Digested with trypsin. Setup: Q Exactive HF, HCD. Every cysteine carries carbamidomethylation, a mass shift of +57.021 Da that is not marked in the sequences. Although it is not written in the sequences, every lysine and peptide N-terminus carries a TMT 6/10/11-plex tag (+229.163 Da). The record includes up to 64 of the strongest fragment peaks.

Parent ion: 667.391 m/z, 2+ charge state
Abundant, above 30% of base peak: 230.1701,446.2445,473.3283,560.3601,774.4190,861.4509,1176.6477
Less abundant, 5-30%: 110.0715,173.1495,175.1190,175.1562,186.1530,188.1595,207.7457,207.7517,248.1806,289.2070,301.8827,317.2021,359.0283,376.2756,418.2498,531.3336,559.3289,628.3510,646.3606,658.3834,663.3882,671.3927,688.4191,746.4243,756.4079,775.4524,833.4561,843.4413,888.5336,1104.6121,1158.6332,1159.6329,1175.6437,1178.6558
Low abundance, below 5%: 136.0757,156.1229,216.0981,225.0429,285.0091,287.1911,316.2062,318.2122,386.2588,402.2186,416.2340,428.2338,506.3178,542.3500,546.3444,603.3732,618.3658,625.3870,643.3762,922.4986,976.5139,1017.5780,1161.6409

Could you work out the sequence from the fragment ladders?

A neutral mass of 1332.767 Da follows from the precursor at m/z 667.391 with charge 2+.

y ions read from the C-terminal end; the starting point is water plus a proton (19.018):
y1 376.2756: +357.2578 = K(+229.16)
y2 473.3283: +97.0527 = P
y3 560.3601: +87.0318 = S
y4 688.4191: +128.0590 = Q
y5 775.4524: +87.0333 = S
y6 888.5336: +113.0812 = L/I
y7 1017.5780: +129.0444 = E
Remaining mass between the last y ion and MH+: 316.20 = S with the terminal +229.16

The b ladder begins at 1.007 (a proton) and is read from the N-terminus:
b1 317.2021: +316.1948 = S with the terminal +229.16
b2 446.2445: +129.0424 = E
b3 559.3289: +113.0844 = L/I
b4 646.3606: +87.0317 = S
b5 774.4190: +128.0584 = Q
b6 861.4509: +87.0319 = S
Last b -> MH+ - H2O (whole peptide): 454.31 = perhaps K(+229.16) + P (order unknown)

Match: SELSQSPK, calculated mass 1332.765 Da. The ladders do not distinguish L from I.

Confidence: high
Annotation: 376.2756 (y1), 473.3283 (y2), 560.3601 (y3), 688.4191 (y4), 775.4524 (y5), 888.5336 (y6), 1017.5780 (y7), 317.2021 (b1), 446.2445 (b2), 559.3289 (b3), 646.3606 (b4), 774.4190 (b5), 861.4509 (b6), 542.3500 (y3-H2O), 671.3927 (y4-NH3), 428.2338 (b2-H2O), 628.3510 (b4-H2O), 756.4079 (b5-H2O), 843.4413 (b6-H2O), 289.2070 (a1), 418.2498 (a2), 531.3336 (a3), 618.3658 (a4), 746.4243 (a5), 833.4561 (a6), 658.3834 (p-H2O++), 216.0981 (internal-SQ), 230.1701 (intact tag)